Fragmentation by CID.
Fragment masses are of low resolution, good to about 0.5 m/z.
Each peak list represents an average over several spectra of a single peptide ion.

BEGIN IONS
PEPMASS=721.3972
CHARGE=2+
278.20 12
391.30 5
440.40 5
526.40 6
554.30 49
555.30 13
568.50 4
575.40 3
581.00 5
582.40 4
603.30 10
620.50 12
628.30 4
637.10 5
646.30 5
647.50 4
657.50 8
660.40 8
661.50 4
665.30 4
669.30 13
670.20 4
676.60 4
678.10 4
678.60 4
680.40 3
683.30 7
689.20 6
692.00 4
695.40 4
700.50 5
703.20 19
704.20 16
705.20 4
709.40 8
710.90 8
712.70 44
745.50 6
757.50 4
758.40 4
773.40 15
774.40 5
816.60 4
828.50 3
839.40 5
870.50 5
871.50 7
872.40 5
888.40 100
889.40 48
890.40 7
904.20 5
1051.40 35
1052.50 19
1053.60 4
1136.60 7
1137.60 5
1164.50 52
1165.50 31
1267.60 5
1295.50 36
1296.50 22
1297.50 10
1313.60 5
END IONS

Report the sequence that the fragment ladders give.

Taking the precursor at m/z 721.3972 with its charge of 2+, we get a neutral mass of 1440.780 Da.

Stepping through the y ions from the C-terminus, beginning from water plus a proton (19.018):
y2 278.20: +259.18 = a gap that could be C + R, or K/Q + M
y3 391.30: +113.10 = L/I
y4 554.30: +163.00 = Y
y5 669.30: +115.00 = D
y7 839.40: +170.10 = a gap that could be A + V, or G + L/I
Whole peptide (MH+) minus the last y ion: 602.39 = an unassigned stretch

Reading from the N-terminal end, the b series starts at a proton (1.007):
b(n) 440.40: +439.39 = an unassigned stretch
b(n) 603.30: +162.90 = Y
b(n) 660.40: +57.10 = G
b(n) 773.40: +113.00 = L/I
b(n) 888.40: +115.00 = D
b(n) 1051.40: +163.00 = Y
b(n) 1164.50: +113.10 = L/I
b(n) 1295.50: +131.00 = M
From the last b ion up to MH+ less water: 128.28 = K/Q

Together the steps give [439.39]YGLDYLM(K/Q), with each open stretch written as its mass. L = Leu or Ile.

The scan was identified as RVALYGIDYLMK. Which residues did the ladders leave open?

- RVAL: calculated 439.291, observed 439.39
Whole peptide: calculated 1440.780 Da, measured 1440.780.

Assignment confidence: 99%
Annotation:
278.20,y2
391.30,y3
554.30,y4
669.30,y5
839.40,y7
440.40,b4
603.30,b5
660.40,b6
773.40,b7
888.40,b8
1051.40,b9
1164.50,b10
1295.50,b11
870.50,b8-H2O
871.50,b8-NH3
575.40,a5
745.50,a7
1136.60,a10
712.70,precursor-H2O++
555.30,y4 isotope
661.50,b6 isotope
670.20,y5 isotope
774.40,b7 isotope
872.40,b8-NH3 isotope
889.40,b8 isotope
1052.50,b9 isotope
1165.50,b10 isotope
1296.50,b11 isotope